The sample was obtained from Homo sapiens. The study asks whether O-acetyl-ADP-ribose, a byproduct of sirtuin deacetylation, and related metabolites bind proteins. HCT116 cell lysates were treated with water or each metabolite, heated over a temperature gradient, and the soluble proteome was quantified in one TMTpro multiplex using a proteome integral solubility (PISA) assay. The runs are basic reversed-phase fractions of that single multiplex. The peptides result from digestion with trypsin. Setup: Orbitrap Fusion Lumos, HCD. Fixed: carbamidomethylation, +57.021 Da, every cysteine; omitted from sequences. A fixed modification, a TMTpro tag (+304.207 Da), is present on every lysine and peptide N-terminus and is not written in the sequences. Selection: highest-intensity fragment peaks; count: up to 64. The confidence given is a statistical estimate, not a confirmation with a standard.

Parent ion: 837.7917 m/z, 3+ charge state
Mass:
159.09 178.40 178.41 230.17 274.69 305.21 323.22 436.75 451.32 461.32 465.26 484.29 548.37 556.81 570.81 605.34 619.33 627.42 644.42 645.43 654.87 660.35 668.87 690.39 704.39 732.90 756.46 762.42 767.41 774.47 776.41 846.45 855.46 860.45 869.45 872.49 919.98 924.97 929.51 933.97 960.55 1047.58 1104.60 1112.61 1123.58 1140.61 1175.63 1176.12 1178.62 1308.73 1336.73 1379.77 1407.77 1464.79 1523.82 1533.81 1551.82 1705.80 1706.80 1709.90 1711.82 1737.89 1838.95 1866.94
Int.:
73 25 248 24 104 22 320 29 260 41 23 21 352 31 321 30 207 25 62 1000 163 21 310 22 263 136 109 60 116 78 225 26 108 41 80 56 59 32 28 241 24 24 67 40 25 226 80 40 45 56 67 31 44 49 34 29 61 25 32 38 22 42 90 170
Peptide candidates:
- RPQGEGPNPVAGSWEPPK (0.99)
Formula: C100[13C]14H177N27[15N]4O32 | Calculated mass: 2510.3527 Da | Error: +0.2 ppm | Intensity explained: 86% | Bonds covered: 13 of 17 | Organism: Homo sapiens | Stretches of unproven order: P2-E5, P7-N8
Fragment assignments: y1 = 451.32 | y2 = 548.37 | y2²⁺ = 274.69 | y3 = 645.43 | y3²⁺ = 323.22 | y4 = 774.47 | y5 = 960.55 | y6 = 1047.58 | y7 = 1104.60 | y8 = 1175.63 | b1 = 461.32 | b5 = 872.49 | b5²⁺ = 436.75 | b6 = 929.51 | b6²⁺ = 465.26 | b8 = 1140.61 | b8²⁺ = 570.81 | b9²⁺ = 619.33 | b10 = 1336.73 | b10²⁺ = 668.87 | b11 = 1407.77 | b11²⁺ = 704.39 | b12 = 1464.79 | b12²⁺ = 732.90 | b13 = 1551.82 | b13²⁺ = 776.41 | b14 = 1737.89 | b14²⁺ = 869.45 | b15 = 1866.94 | b15²⁺ = 933.97 | y3-H2O = 627.42 | y4-H2O = 756.46 | b5-NH3 = 855.46 | b8-NH3 = 1123.58 | b10-NH3²⁺ = 660.35 | b13-H2O = 1533.81 | b13-H2O²⁺ = 767.41 | b14-H2O²⁺ = 860.45 | b15-H2O²⁺ = 924.97 | a8 = 1112.61 | a10 = 1308.73 | a11 = 1379.77 | a13 = 1523.82 | a14 = 1709.90 | a15 = 1838.95 | immonium W = 159.09 | tag ion = 305.21